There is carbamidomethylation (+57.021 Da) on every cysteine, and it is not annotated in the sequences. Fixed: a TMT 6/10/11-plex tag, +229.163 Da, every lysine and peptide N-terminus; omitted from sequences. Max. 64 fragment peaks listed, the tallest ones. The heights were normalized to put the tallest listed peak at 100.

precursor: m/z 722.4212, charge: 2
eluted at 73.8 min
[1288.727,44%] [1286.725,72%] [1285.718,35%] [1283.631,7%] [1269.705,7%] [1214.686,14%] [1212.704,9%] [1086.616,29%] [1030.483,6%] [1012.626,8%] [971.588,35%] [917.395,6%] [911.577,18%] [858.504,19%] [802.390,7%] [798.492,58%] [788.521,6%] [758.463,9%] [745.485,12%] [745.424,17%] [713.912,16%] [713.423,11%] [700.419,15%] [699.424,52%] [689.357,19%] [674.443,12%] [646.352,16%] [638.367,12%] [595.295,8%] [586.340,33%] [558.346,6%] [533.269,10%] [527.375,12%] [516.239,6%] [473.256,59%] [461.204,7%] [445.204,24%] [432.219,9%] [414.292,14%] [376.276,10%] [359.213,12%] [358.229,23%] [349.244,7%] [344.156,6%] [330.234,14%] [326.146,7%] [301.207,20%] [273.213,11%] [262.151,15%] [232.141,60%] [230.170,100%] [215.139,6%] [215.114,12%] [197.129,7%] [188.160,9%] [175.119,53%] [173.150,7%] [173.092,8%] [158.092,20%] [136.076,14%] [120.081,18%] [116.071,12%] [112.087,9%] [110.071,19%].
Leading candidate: QDLLVITAEGR
Match confidence: 0.99
Not ruled out: none close
PTMs: only the fixed ones
Formula: C60[13C]4H111N16[15N]O20
Calculated monoisotopic mass: 1442.8296 Da
Matched intensity: 60%
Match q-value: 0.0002
Neutral mass: 1442.828 Da
Annotation:
mz,ion
112.09,immonium R-NH3
158.09,y1-NH3
173.09,internal-TA
175.12,y1
197.13,internal-IT-H2O
215.11,y2-NH3
215.14,internal-IT
230.17,cleaved tag
232.14,y2
330.23,a1
344.16,y3-NH3
358.23,b1
432.22,y4
473.26,b2
516.24,y5-NH3
533.27,y5
558.35,a3
586.34,b3
646.35,y6
699.42,b4
700.42,b4 isotope
713.42,precursor-H2O^2
713.91,precursor-NH3^2
745.42,y7
798.49,b5
858.50,y8
911.58,b6
971.59,y9
1012.63,b7
1086.62,y10
1212.70,b9

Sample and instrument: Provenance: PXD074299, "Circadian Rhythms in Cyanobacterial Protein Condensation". The biological source of the sample is Synechococcus elongatus PCC 7942 = FACHB-805. Experimental condition: strain: PCC 7942; time: dawn; extract: soluble supernatant fraction. Proteolytic enzyme: trypsin. The instrument was Orbitrap Fusion Lumos, and the fragmentation method was HCD.